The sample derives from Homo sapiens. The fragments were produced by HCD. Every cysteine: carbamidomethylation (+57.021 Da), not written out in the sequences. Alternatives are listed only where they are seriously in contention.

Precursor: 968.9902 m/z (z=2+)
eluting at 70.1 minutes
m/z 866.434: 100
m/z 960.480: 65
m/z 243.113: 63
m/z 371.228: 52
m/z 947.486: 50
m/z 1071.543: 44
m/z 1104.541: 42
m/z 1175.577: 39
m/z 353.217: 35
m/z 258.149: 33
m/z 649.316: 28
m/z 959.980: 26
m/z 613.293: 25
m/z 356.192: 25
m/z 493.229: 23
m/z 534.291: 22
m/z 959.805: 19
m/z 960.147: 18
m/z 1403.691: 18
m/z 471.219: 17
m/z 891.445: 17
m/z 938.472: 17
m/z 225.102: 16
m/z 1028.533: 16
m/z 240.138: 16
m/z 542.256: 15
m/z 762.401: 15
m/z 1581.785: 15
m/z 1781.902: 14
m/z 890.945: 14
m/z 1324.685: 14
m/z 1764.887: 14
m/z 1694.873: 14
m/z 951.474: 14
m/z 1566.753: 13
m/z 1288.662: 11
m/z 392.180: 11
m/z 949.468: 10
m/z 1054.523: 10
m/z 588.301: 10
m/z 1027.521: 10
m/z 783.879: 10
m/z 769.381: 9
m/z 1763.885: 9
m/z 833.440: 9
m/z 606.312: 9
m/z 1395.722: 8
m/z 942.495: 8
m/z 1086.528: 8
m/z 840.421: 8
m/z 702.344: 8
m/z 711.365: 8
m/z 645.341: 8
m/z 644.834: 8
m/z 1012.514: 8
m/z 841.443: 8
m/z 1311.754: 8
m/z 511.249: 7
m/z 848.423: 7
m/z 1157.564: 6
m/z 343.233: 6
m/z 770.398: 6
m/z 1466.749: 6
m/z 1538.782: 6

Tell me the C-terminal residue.
H, that is, histidine.

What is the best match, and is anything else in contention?
[Carbamyl]-LTLYDIAHTPGVAADLSH [0.99]

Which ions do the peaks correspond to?
ion	m/z
a3	343.233
b3-H2O	353.217
y3	356.192
b3	371.228
internal LYD	392.180
y4	471.219
internal TLYD	493.229
internal PGVAAD	511.249
b4	534.291
y5	542.256
y6	613.293
y13^2	644.834
y13^2 13C	645.341
b5	649.316
y14^2	702.344
b6	762.401
y8	769.381
y15^2	783.879
b7	833.440
y16^2	840.421
y9-H2O	848.423
y9	866.434
y17^2	890.945
y17^2 13C	891.445
y10-H2O	949.468
parent-H2O^2	959.980
parent-NH3^2	960.480
b9	1071.543
y11-H2O	1086.528
y11	1104.541
y12-H2O	1157.564
y12	1175.577
y13	1288.662
b12	1324.685
b13	1395.722
y14	1403.691
b14	1466.749
y15	1566.753
b15	1581.785
b16	1694.873
b17-H2O	1763.885
b17-H2O 13C	1764.887
b17	1781.902